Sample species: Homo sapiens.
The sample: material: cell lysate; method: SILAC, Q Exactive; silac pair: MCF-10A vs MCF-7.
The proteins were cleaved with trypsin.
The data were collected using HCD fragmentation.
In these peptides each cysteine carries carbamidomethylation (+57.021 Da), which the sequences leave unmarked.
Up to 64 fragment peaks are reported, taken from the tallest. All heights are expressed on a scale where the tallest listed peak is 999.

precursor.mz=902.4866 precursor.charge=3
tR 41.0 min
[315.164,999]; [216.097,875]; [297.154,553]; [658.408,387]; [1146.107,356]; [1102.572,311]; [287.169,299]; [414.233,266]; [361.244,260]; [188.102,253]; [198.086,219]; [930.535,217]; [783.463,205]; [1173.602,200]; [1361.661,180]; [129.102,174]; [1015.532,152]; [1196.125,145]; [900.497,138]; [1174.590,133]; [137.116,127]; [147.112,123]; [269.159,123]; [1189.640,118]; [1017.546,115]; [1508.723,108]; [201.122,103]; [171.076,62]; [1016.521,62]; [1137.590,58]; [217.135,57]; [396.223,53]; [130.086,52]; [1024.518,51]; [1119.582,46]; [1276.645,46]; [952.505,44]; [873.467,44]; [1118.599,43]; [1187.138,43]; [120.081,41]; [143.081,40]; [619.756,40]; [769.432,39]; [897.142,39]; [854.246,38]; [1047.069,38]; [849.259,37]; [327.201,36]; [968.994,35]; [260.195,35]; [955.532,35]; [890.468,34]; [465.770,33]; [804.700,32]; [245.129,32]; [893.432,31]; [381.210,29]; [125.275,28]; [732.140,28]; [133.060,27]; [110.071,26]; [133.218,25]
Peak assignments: 147.112: y1 +K, 260.195: y2 +I, 361.244: y3 +T, 658.408: y6 +PTV, 1015.532: y9 +DNQ, 1102.572: y10 +S, 1173.602: y11 +A, 1047.069: y19++, 1146.107: y21++ +PT, 216.097: b2 +NT, 315.164: b3 +V, 414.233: b4 +V, 129.102: y1-H2O, 130.086: y1-NH3, 769.432: y7-NH3, 1137.590: y21-NH3++, 1187.138: y22-NH3++, 198.086: b2-H2O, 297.154: b3-H2O, 396.223: b4-H2O, 188.102: a2, 287.169: a3, 201.122: internal TV, 327.201: internal PTK, 120.081: imm F
Likeliest peptide: NTVVPTKKSQIFSTASDNQPTVTIK isolated at M+1 (0.90)
Mods: none | Chemical formula: C118H198N32O40 | Calculated monoisotopic mass: 2703.4443 Da | Share of listed intensity explained: 69% | Source protein: Endoplasmic reticulum chaperone BiP (HSPA5, P11021) | Neutral mass: 2704.438 Da (M+1 peak)